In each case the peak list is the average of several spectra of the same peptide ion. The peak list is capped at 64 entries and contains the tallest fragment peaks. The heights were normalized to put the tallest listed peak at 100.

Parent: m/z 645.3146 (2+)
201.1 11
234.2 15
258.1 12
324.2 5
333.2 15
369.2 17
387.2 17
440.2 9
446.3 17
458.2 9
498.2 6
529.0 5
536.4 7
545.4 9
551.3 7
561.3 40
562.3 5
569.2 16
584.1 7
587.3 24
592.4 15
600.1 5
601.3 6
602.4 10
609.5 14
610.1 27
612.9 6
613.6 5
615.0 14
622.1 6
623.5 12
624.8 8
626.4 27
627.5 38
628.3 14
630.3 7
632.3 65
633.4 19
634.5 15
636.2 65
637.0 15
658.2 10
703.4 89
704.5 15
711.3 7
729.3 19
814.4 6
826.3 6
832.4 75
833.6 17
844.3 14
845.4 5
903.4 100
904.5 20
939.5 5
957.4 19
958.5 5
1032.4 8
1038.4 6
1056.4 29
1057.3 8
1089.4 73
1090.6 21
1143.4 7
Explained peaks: 903.4 is y9 | 703.4 is y7 | 832.4 is y8 | 1089.4 is y11 | 636.2 is precursor-H2O++ | 632.3 is y6 | 561.3 is y5 | 1056.4 is b11 | 587.3 is b6 | 1090.6 is y11 iso1 | 904.5 is y9 iso1 | 729.3 is b8 | 957.4 is b10 | 633.4 is y6 iso1 | 369.2 is b4-H2O | 387.2 is b4 | 446.3 is y4 | 833.6 is y8 iso1 | 569.2 is b6-H2O | 333.2 is y3 | 234.2 is y2 | 704.5 is y7 iso1 | 844.3 is b9 | 258.1 is b3 | 201.1 is b2 | 658.2 is b7 | 458.2 is b5 | 440.2 is b5-H2O | 545.4 is y11++ | 1032.4 is y10 | 1057.3 is b11 iso1 | 630.3 is a7 | 536.4 is y11-H2O++ | 711.3 is b8-H2O | 1143.4 is b12 | 814.4 is y8-H2O | 1038.4 is b11-H2O | 826.3 is b9-H2O | 939.5 is b10-H2O | 562.3 is y5 iso1 | 958.5 is b10 iso1 | 845.4 is b9 iso1
Peptide: AEGEAEAADIVSK
Probability correct: 99%
Cleavages seen: 11 of 12 | Protein's organism: Schizosaccharomyces pombe | Order not shown by the fragments: A1-E2

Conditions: The material is from Schizosaccharomyces pombe. The technique used to fragment the peptides was CID. Fragment masses are of low resolution, good to about 0.5 m/z.